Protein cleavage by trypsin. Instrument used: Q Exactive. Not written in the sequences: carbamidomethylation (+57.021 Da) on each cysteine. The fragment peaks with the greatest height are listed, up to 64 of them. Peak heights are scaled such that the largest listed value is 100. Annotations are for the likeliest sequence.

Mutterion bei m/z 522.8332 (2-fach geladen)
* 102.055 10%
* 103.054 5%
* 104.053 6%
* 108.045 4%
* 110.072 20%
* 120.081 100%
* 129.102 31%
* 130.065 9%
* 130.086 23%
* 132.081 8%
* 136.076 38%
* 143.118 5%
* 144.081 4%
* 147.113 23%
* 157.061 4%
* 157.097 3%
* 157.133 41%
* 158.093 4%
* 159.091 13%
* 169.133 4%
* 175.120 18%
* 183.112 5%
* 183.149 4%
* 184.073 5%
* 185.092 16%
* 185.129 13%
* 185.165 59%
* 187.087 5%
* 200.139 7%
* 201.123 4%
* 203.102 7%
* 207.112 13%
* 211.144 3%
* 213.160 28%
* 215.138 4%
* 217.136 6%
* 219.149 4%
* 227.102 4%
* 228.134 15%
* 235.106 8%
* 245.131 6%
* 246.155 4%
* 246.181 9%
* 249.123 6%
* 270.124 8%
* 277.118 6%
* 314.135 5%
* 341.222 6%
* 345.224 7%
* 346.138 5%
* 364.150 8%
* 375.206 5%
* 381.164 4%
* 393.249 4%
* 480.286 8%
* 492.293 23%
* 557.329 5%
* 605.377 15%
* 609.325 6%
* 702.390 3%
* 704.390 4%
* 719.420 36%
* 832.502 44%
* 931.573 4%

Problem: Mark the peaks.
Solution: 175.120 y1; 246.155 y2; 345.224 y3; 492.293 y4; 605.377 y5; 719.420 y6; 832.502 y7; 931.573 y8; 213.160 b2; 158.093 y1-NH3; 702.390 y6-NH3; 185.165 a2; 200.139 IN-CO internal; 228.134 IN internal; 120.081 imm(F)

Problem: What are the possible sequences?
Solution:
1. LVINIFVAR (confidence 99%)

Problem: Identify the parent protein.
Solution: E3 ubiquitin-protein ligase TOM1-like (B11B22.010, Q9P4Z1), residues 3454 to 3462.

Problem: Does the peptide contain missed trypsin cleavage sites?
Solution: No missed sites.